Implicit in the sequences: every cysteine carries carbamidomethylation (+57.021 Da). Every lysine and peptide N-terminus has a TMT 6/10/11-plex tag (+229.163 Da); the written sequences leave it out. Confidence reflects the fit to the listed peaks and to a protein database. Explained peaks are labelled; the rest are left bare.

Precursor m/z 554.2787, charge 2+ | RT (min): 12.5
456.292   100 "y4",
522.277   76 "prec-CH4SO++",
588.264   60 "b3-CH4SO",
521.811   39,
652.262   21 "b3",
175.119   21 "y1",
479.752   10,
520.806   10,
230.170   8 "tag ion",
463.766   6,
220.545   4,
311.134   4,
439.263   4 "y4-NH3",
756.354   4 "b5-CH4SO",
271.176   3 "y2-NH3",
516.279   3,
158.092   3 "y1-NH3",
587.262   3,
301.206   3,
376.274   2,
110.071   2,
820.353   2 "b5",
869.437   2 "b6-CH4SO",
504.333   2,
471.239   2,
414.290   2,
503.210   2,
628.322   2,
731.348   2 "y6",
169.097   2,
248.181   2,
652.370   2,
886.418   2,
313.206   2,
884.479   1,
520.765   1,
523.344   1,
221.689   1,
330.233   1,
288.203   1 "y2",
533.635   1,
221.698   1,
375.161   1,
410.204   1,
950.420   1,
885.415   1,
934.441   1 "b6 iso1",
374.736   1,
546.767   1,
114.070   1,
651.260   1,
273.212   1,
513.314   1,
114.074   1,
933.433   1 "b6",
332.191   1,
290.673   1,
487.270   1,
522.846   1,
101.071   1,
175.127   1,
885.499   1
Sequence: M(+15.99)CDPAIR
Confidence: 95%
Alternative assignments: none close
Mods: oxidation on M1 | Explained intensity: 70% | Cleavages seen: 4 of 6 | Measured neutral mass: 1106.543 Da | Stretches of unproven order: C2-D3, P4-A5

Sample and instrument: Material from Oceanidesulfovibrio marinus was analysed. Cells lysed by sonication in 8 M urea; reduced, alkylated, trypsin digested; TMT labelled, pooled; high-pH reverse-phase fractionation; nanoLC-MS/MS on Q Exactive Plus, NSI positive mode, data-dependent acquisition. Digestion: trypsin. Instrument used: Q Exactive Plus. Fragmentation used: HCD.